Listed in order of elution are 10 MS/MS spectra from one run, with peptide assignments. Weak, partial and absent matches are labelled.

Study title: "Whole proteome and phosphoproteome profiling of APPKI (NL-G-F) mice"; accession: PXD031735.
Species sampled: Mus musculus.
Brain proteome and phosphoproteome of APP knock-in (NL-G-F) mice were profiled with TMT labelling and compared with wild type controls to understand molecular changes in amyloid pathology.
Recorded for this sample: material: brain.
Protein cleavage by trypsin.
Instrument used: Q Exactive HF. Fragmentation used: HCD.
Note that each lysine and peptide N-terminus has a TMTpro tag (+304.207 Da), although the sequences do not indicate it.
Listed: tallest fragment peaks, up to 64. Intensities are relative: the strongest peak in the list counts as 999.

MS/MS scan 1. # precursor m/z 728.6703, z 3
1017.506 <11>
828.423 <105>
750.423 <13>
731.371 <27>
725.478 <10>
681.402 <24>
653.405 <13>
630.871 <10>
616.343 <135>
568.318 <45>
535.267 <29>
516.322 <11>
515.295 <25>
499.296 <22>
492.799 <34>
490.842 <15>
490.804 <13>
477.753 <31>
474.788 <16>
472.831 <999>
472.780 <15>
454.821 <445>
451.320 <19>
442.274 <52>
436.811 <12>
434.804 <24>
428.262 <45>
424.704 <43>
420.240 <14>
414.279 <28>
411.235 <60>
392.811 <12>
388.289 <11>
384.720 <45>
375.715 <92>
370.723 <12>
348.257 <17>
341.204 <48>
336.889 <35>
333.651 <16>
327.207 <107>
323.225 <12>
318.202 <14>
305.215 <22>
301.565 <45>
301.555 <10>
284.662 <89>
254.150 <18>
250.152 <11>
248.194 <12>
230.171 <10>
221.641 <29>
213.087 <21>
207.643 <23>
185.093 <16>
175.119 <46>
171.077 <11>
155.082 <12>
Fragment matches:
616.343  y6
828.423  y8
284.662  b3-H3PO4++
411.235  y4-NH3
442.274  b1
341.204  b4-H3PO4++
175.119  y1
568.318  b3-H3PO4
384.720  b5-H3PO4++
428.262  y4
424.704  b5-H2O++
477.753  b7-H3PO4++
535.267  b8-H3PO4++
221.641  b1++
414.279  a1
731.371  y7
515.295  y5
681.402  b4-H3PO4
499.296  b2
305.215  tag ion
254.150  internal PGV
333.651  b3++
420.240  b6-H3PO4++
250.152  b2++
Proposed peptide: HGS(ph)LSADDSTPDTSPGVR selected as M+1
Match confidence: high, 99%
PTMs: phosphorylation on S3

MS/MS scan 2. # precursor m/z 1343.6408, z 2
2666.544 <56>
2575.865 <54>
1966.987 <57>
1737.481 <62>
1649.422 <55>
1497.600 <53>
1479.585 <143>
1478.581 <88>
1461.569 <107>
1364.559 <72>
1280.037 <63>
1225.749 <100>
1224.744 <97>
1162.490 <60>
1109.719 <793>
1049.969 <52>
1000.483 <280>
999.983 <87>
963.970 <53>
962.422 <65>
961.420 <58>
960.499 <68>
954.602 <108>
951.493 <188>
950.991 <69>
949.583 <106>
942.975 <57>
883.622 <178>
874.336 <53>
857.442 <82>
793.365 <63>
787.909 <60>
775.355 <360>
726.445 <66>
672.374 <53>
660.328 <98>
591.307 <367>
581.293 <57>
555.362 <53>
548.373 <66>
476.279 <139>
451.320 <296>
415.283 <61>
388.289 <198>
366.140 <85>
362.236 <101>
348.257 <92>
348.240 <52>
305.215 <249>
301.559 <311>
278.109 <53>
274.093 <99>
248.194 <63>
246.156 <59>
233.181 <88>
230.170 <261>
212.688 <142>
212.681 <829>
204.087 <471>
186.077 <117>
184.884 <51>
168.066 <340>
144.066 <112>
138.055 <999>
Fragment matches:
1109.719  y4
591.307  b3
775.355  b5-H3PO4
451.320  y1
305.215  tag ion
883.622  y2
1479.585  b12-H3PO4 13C
476.279  b2
362.236  b1
1225.749  y5 13C
660.328  b4-H3PO4
1224.744  y5
1478.581  b12-H3PO4
962.422  b7-H3PO4 13C
961.420  b7-H3PO4
Proposed peptide: GNDS(ph)DGEAESDDPEKK selected as M+1
Match confidence: medium, 80%
Alternative assignments: GNDSDGEAES(ph)DDPEKK selected as M+1 (very low, 20%)

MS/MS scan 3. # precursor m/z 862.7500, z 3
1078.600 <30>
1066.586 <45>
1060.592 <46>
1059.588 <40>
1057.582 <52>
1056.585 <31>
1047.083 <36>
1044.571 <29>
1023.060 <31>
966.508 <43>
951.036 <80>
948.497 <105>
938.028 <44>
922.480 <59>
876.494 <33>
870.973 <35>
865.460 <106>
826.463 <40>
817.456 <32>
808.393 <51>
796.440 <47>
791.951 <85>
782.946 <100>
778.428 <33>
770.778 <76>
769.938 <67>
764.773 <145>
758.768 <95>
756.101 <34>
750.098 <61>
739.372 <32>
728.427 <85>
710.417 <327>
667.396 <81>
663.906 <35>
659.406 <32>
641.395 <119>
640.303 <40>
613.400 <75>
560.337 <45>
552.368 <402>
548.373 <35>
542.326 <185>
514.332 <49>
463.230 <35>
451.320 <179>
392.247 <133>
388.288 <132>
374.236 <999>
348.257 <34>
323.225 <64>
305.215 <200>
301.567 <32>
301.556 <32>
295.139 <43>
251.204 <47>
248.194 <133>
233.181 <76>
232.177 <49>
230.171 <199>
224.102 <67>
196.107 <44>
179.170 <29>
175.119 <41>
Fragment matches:
552.368  y2
305.215  tag ion
542.326  b3-H3PO4
451.320  y1
641.395  b4-H3PO4
865.460  y5-H3PO4
791.951  y9-H3PO4++
667.396  y3
808.393  b5-H3PO4
796.440  y4
966.508  y6-H3PO4
640.303  b3
778.428  y4-H2O
739.372  b4
Proposed peptide: S(ph)PAVS(ph)PSKTS(ph)EDTK
Match confidence: medium, 80%
Alternative assignments: S(ph)PAVSPS(ph)KTS(ph)EDTK (very low, 5%); S(ph)PAVS(ph)PSKT(ph)SEDTK (very low, 5%)

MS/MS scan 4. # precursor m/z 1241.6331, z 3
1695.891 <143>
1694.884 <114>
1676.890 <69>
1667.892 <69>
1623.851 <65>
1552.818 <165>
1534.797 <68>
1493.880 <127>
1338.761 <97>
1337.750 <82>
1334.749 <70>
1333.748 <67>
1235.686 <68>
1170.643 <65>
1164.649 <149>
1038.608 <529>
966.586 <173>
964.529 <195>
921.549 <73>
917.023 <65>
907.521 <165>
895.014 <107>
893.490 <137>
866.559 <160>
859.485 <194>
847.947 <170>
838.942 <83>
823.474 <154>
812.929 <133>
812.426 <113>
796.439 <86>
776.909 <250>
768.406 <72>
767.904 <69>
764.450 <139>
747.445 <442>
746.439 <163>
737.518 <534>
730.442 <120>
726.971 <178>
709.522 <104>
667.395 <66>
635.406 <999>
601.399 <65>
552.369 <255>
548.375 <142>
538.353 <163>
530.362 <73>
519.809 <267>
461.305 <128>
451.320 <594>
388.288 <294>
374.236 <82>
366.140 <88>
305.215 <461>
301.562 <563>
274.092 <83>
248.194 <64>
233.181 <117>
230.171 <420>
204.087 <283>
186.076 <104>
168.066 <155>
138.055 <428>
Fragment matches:
635.406  y3
451.320  y1
737.518  b1
1038.608  b4
305.215  tag ion
747.445  y8++
519.809  b4++
776.909  b10-H3PO4++
964.529  y6
859.485  internal PKAEE
847.947  b12-H3PO4++
1552.818  b10-H3PO4
538.353  y2
746.439  y4-H2O
866.559  b2
1164.649  b6-H3PO4
1695.891  b12-H3PO4 13C
764.450  y4
893.490  y5
812.929  b11-H3PO4++ 13C
1493.880  y8
730.442  internal PKAE
1694.884  b12-H3PO4
812.426  b11-H3PO4++
709.522  a1
530.362  internal PK
1235.686  b7-H3PO4
601.399  internal PKA
1623.851  b11-H3PO4
Proposed peptide: KEGDGS(ph)ATTDAAPATS(ph)PKAEEPSK selected as M+1
Match confidence: low, 60%
Alternative assignments: KEGDGSATT(ph)DAAPATS(ph)PKAEEPSK selected as M+1 (very low, 20%); KEGDGSAT(ph)TDAAPATS(ph)PKAEEPSK selected as M+1 (very low, 15%)

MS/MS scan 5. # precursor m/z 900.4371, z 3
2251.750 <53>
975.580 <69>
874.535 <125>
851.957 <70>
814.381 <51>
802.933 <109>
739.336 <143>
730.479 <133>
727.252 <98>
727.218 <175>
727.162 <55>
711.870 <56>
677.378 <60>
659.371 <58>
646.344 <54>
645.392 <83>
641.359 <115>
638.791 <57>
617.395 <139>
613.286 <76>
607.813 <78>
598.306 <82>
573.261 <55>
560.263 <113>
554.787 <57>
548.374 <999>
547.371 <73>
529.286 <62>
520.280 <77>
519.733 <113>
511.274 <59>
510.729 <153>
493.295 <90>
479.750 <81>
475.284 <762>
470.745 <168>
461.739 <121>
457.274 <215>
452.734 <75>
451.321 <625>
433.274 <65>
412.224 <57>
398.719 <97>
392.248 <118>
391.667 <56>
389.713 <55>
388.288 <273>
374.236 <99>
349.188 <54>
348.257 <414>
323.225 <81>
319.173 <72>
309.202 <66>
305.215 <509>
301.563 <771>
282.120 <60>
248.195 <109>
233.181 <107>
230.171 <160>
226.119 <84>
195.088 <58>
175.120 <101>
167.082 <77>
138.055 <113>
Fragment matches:
548.374  y2
475.284  b2-H3PO4
451.321  y1
305.215  tag ion
470.745  b7-H3PO4++
510.729  b7-H2O++
739.336  b4-H2O
617.395  y3-H3PO4
730.479  y4-H3PO4
874.535  y6-H3PO4
392.248  b1
519.733  b7++
560.263  b8-H2O++
398.719  b5-H3PO4++
520.280  b8-H3PO4++
975.580  y7-H3PO4
309.202  y3-H3PO4++
282.120  internal SHG
195.088  internal HG
659.371  b4-H3PO4
573.261  b2
349.188  y3-H2O++
Proposed peptide: ST(ph)PSHGSVSSLNSTGSLS(ph)PK selected as M+1
Match confidence: medium, 80%

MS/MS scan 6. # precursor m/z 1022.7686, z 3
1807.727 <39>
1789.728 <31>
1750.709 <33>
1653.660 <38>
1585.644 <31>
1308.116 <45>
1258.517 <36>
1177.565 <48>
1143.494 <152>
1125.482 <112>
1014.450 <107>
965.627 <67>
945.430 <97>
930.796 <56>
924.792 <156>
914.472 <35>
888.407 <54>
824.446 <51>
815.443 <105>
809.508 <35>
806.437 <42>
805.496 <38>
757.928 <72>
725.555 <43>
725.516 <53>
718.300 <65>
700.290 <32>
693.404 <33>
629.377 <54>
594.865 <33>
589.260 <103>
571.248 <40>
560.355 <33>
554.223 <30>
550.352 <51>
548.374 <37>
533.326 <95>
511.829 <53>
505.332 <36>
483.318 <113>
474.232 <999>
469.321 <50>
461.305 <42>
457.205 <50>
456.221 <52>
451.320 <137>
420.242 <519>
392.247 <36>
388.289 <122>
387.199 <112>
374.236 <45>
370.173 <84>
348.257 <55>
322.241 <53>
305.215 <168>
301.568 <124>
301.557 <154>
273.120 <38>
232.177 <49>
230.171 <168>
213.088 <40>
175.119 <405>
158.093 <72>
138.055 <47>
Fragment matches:
474.232  y4
420.242  b1
175.119  y1
305.215  tag ion
1143.494  y11-H3PO4
483.318  b3++
387.199  y3
1014.450  y10-H3PO4
589.260  y5
945.430  y9
533.326  b2
370.173  y3-NH3
158.093  y1-NH3
965.627  b3
718.300  y6
888.407  y8
511.829  b4++
456.221  y4-H2O
457.205  y4-NH3
213.088  internal PD
571.248  y5-H2O
273.120  y2-NH3
392.247  a1
1258.517  y12-H3PO4
505.332  a2
560.355  b5++
594.865  b6-H3PO4++
700.290  y6-H2O
Proposed peptide: DLKGPS(ph)S(ph)QEDES(ph)GGLEDSPDR
Match confidence: high, 98%
PTMs: phosphorylation on S6, phosphorylation on S7 and phosphorylation on S12

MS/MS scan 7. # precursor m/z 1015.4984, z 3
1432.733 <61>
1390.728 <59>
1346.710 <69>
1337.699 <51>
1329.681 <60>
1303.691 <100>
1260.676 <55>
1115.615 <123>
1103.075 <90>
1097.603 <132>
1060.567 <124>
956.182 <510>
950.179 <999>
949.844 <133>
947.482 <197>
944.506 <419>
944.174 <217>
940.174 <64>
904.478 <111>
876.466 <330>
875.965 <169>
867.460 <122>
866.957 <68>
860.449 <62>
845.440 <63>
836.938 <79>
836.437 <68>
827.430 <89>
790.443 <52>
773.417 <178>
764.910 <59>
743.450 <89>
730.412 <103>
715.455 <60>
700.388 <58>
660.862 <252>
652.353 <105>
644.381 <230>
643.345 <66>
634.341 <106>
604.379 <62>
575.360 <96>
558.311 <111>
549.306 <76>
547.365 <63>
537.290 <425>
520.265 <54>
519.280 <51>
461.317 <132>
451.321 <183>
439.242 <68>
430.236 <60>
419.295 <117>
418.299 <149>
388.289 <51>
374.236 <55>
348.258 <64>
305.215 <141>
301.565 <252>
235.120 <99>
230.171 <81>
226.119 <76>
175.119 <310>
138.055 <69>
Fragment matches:
537.290  y4
175.119  y1
660.862  y12++
644.381  b3-H3PO4
947.482  y8-NH3
773.417  y6-NH3
305.215  tag ion
461.317  b1
1060.567  y9-NH3
1115.615  b8-H3PO4
867.460  y16-H3PO4++ 13C
558.311  b8-H3PO4++
652.353  y12-NH3++
1303.691  y12-NH3
575.360  b2
743.450  b4-H3PO4
439.242  y7++
866.957  y16-H3PO4++
547.365  a2
860.449  y7-NH3
1432.733  y13-NH3
430.236  y7-H2O++
520.265  y4-NH3
790.443  y6
519.280  y4-H2O
Proposed peptide: RNS(ph)VGSLDS(ph)TIEGSVISSPRPHQR selected as M+1
Match confidence: low, 45%
Alternative assignments: RNS(ph)VGSLDST(ph)IEGSVISSPRPHQR selected as M+1 (very low, 25%); RNSVGS(ph)LDS(ph)TIEGSVISSPRPHQR selected as M+1 (very low, 10%); RNSVGS(ph)LDST(ph)IEGSVISSPRPHQR selected as M+1 (very low, 5%)

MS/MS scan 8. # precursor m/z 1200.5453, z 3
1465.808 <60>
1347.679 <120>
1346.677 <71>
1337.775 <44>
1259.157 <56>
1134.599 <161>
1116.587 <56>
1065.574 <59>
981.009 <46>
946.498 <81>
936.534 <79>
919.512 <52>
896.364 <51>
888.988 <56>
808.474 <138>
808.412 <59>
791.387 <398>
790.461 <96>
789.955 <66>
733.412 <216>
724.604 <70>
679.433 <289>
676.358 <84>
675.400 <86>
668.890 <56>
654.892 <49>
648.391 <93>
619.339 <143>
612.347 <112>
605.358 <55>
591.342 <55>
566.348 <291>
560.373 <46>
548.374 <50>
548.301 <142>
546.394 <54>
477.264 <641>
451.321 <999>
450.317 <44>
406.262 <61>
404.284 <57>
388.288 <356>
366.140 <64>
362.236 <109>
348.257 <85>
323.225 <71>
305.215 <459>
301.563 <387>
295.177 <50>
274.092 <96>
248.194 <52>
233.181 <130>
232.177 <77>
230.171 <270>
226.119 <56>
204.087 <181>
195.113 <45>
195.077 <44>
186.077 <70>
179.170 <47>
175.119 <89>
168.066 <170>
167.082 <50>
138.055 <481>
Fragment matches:
451.321  y1
477.264  b2
305.215  tag ion
791.387  b6
566.348  y2
679.433  y3
733.412  b9++
1134.599  y7-H3PO4
619.339  b4
548.301  b3
808.474  y4
612.347  b7++
362.236  b1
790.461  y4-H2O
676.358  b5
946.498  b13-H3PO4++
936.534  y5
789.955  b10++
1465.808  b9
1065.574  y6
668.890  b8++
888.988  b12-H3PO4++
591.342  a4
605.358  internal GDK
546.394  internal KL
919.512  y5-NH3
Proposed peptide: GDAAGDKLELS(ph)EDS(ph)PNS(ph)EQELDK
Match confidence: fairly high, 95%
PTMs: phosphorylation on S11, phosphorylation on S14 and phosphorylation on S17

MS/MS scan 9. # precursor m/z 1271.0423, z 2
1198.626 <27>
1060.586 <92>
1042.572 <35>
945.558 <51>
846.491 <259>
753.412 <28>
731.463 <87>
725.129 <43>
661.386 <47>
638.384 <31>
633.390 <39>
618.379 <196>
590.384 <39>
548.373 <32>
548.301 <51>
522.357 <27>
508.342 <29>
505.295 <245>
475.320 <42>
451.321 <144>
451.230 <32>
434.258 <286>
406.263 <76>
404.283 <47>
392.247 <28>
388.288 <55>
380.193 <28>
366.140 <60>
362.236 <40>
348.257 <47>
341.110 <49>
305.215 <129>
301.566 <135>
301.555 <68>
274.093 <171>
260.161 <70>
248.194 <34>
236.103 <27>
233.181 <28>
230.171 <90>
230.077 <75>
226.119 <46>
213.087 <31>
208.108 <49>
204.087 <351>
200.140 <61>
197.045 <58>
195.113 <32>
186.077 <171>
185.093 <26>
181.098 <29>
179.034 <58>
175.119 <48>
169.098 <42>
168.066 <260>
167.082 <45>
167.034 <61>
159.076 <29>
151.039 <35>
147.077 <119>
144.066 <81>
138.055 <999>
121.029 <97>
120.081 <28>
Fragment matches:
434.258  b1
846.491  b5
505.295  b2
618.379  b3
305.215  tag ion
147.077  y1
1060.586  b7
731.463  b4
406.263  a1
260.161  y2
945.558  b6
590.384  a3
1042.572  b7-H2O
Proposed peptide: EALLDVDS(ph)S(ph)PEGSGTEDNLQ selected as M+1
Match confidence: very low, 35%
Alternative assignments: EALLDVDSS(ph)PEGS(ph)GTEDNLQ selected as M+1 (very low, 25%); EALLDVDSS(ph)PEGSGT(ph)EDNLQ selected as M+1 (very low, 20%); EALLDVDS(ph)SPEGS(ph)GTEDNLQ selected as M+1 (very low, 5%)

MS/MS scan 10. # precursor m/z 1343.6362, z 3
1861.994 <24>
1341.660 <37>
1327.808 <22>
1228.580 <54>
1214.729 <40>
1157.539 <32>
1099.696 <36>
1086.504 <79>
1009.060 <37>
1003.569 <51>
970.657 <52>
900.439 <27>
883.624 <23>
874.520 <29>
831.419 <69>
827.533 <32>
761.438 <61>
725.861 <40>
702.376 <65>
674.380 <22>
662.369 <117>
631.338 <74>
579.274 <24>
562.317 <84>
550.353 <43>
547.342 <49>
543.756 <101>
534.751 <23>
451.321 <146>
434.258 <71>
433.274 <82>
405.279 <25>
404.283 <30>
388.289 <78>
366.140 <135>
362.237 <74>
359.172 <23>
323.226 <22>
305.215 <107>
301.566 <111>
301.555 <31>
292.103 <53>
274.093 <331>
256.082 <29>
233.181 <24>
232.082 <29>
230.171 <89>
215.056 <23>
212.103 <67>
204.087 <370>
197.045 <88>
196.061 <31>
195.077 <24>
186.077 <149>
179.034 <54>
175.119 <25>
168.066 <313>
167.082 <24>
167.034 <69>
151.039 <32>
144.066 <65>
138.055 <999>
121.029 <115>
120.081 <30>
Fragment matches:
451.321  y1
305.215  tag ion
562.317  b3
433.274  b2
362.237  b1
631.338  b4-H3PO4
831.419  b6-H3PO4
702.376  b5-H3PO4
970.657  y3
550.353  y4++
1214.729  y5
1009.060  y12++
1099.696  y4
120.081  imm. F
405.279  a2
883.624  y2
1327.808  y6
Proposed peptide: GAES(ph)AES(ph)ADAAIMNNDPNFTETIDESKK selected as M+1
Match confidence: medium, 75%